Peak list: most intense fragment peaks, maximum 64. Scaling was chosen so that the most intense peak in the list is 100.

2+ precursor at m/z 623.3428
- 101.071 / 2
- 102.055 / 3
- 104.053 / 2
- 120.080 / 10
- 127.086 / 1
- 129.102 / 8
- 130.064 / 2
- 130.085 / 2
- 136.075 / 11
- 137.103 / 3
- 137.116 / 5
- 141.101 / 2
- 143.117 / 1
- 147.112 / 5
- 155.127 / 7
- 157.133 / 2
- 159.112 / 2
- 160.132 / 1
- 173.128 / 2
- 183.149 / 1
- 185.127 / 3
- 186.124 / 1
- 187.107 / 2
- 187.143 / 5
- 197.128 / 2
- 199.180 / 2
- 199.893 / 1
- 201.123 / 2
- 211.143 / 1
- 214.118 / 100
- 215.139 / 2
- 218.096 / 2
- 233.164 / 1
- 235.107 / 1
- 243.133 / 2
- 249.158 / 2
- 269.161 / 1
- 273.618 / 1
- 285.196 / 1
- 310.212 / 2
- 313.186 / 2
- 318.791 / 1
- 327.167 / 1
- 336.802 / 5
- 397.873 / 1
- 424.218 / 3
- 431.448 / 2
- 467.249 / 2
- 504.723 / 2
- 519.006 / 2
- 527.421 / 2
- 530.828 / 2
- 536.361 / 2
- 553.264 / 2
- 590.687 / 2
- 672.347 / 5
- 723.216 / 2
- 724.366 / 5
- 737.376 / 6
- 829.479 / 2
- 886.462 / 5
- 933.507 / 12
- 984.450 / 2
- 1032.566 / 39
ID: [Carbamyl]-GLVPVLAENYK - 95%
Monoisotopic mass: 1244.6765 Da
Error: -4.4 ppm
Taxon: Homo sapiens
Precursor neutral mass: 1244.671 Da
Ion assignments:
ion	m/z
y(1)	147.112
y(3)	424.218
y(4)	553.264
y(6)	737.376
y(8)	933.507
y(8)++	467.249
y(9)	1032.566
b(2)	214.118
b(3)	313.186
y(1)-H2O	129.102
y(1)-NH3	130.085
a(2)	186.124
int LA-CO	157.133
int LA	185.127
int VP	197.128
int LVP	310.212
immonium E	102.055
immonium Y	136.075

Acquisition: Organism of origin: Homo sapiens. Frag. method: HCD.